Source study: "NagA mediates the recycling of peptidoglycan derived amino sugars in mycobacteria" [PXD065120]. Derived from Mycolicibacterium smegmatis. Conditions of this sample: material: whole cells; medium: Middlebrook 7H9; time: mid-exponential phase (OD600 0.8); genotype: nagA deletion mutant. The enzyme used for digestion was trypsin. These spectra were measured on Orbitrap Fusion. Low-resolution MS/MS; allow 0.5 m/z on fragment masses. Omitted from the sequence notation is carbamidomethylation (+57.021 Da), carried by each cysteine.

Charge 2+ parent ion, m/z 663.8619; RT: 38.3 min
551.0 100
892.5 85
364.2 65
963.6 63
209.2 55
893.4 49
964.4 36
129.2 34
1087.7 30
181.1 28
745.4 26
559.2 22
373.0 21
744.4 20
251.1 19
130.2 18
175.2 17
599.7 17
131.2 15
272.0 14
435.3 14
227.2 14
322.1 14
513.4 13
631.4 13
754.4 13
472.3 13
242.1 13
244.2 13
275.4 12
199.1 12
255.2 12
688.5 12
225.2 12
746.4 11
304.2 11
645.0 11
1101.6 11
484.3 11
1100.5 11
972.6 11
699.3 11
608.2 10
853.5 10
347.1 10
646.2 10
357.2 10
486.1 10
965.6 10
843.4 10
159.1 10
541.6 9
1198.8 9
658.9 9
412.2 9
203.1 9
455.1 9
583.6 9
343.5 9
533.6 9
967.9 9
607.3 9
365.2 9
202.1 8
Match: LLHAFGESTVPR
Match probability: 99%
Modifications: none; Molecular formula: C60H95N17O17; Monoisotopic mass: 1325.7092 Da; Share of listed intensity explained: 53%; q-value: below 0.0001; Source protein: Propionyl-CoA carboxylase beta chain (MSMEG_4329, A0R0B6); Protein's organism: Mycolicibacterium smegmatis; Measured neutral mass: 1325.709 Da; Order not fixed by the main ion series: G6-E7, T9-V10
Fragment assignments: y1 (175.2); a2 (199.1); b2-H2O (209.2); b2 (227.2); y2-NH3 (255.2); y2 (272.0); b3 (364.2); b3 M+1 (365.2); b4 (435.3); y4 (472.3); y10++ (551.0); y5 (559.2); y11++ (607.3); y7 (745.4); y7 M+1 (746.4); y8 (892.5); y8 M+1 (893.4); y9 (963.6); y9 M+1 (964.4); y10 (1100.5)